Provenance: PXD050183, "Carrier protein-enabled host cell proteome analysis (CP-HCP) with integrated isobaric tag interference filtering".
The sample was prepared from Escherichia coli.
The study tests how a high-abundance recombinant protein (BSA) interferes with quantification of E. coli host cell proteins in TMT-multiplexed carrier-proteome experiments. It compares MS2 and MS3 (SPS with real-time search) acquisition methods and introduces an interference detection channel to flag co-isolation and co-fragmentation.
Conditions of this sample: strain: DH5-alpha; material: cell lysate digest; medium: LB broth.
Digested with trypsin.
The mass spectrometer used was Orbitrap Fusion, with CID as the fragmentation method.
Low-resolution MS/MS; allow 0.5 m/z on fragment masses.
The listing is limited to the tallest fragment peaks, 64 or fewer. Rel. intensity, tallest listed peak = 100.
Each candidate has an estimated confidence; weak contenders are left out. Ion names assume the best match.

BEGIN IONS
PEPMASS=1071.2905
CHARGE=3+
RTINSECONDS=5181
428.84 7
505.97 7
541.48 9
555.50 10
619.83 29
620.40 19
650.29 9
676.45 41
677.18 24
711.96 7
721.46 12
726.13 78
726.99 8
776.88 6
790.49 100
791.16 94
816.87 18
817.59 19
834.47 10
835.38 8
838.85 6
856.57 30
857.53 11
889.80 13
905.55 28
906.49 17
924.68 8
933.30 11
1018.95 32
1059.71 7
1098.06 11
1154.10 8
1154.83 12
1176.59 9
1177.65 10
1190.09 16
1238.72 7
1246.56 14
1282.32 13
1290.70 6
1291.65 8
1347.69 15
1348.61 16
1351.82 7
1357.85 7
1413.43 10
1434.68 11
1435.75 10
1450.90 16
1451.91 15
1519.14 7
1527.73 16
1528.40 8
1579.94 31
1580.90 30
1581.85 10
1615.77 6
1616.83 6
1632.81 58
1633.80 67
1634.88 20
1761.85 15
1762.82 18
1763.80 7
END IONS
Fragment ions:
650.29 y6
721.46 y7 +A
834.47 y8 +L
905.55 y9 +A
1176.59 y12 +TGI
1290.70 y13 +N
1347.69 y14 +G
1434.68 y15 +S
1632.81 y17 +PT
816.87 y17^2
1761.85 y18 +E
856.57 b4
428.84 b4^2
505.97 b6^2 +PG
555.50 b7^2 +V
1238.72 b8 +E
619.83 b8^2
1351.82 b9 +L
676.45 b9^2
1450.90 b10 +V
726.13 b10^2
1579.94 b11 +E
790.49 b11^2
838.85 b12^2 +P
889.80 b13^2 +T
933.30 b14^2 +S
1018.95 b16^2 +GN
1098.06 b18^2 +TG
1154.10 b19^2 +I
1190.09 b20^2 +A
1246.56 b21^2 +L
1519.14 b27^2
1615.77 y17-NH3
857.53 b4 M+1
906.49 y9 M+1
1435.75 y15 M+1
1451.91 b10 M+1
1580.90 b11 M+1
1616.83 y17-NH3 M+1
1633.80 y17 M+1
1762.82 y18 M+1
Candidate sequences: {"(tmt)-GVLK(tmt)PGVELVEPTSGNTGIALAYVAAAR": "near certain"}
Chemical formula: C139[13C]8H245N35[15N]2O42
Theoretical neutral mass: 3210.8382 Da
Explained intensity: 71%
Backbone bonds with an ion: 18 of 27
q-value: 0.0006
Protein: Cysteine synthase A (cysK, P0ABK6)
Species: Escherichia coli